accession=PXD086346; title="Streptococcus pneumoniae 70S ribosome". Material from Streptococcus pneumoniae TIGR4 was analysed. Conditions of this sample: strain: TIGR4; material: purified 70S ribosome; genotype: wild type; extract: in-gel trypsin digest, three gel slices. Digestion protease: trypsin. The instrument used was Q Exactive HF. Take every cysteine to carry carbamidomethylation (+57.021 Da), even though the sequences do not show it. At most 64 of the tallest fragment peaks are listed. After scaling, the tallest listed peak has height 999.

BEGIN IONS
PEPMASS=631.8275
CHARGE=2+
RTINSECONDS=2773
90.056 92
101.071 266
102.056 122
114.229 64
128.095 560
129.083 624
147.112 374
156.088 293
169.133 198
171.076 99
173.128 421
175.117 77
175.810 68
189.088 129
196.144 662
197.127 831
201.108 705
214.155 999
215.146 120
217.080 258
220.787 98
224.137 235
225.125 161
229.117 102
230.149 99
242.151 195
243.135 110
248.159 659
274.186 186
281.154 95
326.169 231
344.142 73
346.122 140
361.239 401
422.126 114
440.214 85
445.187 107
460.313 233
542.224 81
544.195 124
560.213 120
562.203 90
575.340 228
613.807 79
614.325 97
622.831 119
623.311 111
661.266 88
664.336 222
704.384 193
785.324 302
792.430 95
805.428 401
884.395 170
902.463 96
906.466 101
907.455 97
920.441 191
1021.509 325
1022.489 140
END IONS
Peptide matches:
  QITDTEDVLTK (almost certain, 99%)
Mods: none
Theoretical neutral mass: 1261.6402 Da
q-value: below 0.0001
Protein: Peptidoglycan-N-acetylglucosamine deacetylase (pgdA, Q8DP63)
Protein positions: 344-354
Taxon: Streptococcus pneumoniae
Neutral mass: 1261.640 Da
Labelled peaks: 101.071 = a1, 102.056 = imm E, 147.112 = y1, 189.088 = int(TD-28), 214.155 = a2, 217.080 = int(TD), 224.137 = b2-18, 225.125 = b2-17, 230.149 = y2-18, 242.151 = b2, 248.159 = y2, 326.169 = b3-17, 346.122 = int(DTE), 361.239 = y3, 440.214 = b4-18, 460.313 = y4, 575.340 = y5, 622.831 = prec-18^2, 623.311 = prec-17^2, 704.384 = y6, 785.324 = b7-18, 805.428 = y7, 884.395 = b8-18, 902.463 = y8-18, 920.441 = y8, 1021.509 = y9